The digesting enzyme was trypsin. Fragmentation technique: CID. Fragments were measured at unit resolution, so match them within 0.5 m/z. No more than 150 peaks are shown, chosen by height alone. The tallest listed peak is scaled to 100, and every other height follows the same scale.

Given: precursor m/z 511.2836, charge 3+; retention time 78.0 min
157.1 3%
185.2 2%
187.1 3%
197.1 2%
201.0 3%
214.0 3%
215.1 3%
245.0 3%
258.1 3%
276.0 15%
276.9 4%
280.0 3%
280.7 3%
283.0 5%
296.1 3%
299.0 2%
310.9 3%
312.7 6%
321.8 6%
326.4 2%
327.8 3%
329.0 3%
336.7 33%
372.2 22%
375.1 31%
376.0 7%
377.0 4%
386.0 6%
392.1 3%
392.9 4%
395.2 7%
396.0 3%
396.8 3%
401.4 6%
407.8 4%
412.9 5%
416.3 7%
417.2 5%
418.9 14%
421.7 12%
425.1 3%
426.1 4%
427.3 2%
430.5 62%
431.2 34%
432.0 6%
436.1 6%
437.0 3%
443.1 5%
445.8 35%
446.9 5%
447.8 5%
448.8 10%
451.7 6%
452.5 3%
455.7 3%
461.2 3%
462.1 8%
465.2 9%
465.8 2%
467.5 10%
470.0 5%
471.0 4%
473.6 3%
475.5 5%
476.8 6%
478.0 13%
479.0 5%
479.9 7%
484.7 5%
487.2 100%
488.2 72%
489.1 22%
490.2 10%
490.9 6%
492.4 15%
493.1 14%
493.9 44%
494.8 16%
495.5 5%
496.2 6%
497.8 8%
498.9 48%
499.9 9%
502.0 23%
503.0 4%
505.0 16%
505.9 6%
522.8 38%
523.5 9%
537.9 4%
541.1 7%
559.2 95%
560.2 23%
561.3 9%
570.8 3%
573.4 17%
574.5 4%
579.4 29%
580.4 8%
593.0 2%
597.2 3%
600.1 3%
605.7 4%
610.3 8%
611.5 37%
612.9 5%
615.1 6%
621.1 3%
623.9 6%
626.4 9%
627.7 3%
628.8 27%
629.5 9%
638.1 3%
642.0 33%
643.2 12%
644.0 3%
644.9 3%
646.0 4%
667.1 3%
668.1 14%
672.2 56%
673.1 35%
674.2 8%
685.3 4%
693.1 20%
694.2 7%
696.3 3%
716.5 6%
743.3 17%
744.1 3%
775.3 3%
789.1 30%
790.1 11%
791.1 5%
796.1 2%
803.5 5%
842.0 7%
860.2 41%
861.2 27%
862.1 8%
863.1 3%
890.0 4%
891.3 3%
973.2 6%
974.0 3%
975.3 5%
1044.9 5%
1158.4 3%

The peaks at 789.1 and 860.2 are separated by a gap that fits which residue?
The step is 71.1; alanine (A) has residue mass 71.0 and matches it.

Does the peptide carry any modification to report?
No, none.

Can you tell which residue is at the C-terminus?
Lysine, K.

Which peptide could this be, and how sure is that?
GPGTSLEFALAIVEK
Confidence: 0.99

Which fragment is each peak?
y2 at 276.0, y6 2+ at 336.7, y7 2+ at 372.2, y3 at 375.1, y3 isotope at 376.0, b9-H2O 2+ at 421.7, b9 2+ at 430.5, y8 2+ at 445.8, b10-H2O 2+ at 478.0, b10 2+ at 487.2, b11 2+ at 522.8, y5 at 559.2, y5 isotope at 560.2, b12 2+ at 579.4, b13 2+ at 628.8, b7 at 642.0, b7 isotope at 643.2, y6 at 672.2, b14 2+ at 693.1, y7 at 743.3, y7 isotope at 744.1, b8 at 789.1, b8 isotope at 790.1, b9 at 860.2, b9 isotope at 861.2

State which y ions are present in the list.
y2, y3, y5, y6, y7 and y8.

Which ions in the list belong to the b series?
b7, b8, b9, b10, b11, b12, b13 and b14.

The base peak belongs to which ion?
You are looking at b10 2+ at m/z 487.2, which corresponds to the first 10 residues (GPGTSLEFAL), charge 2+.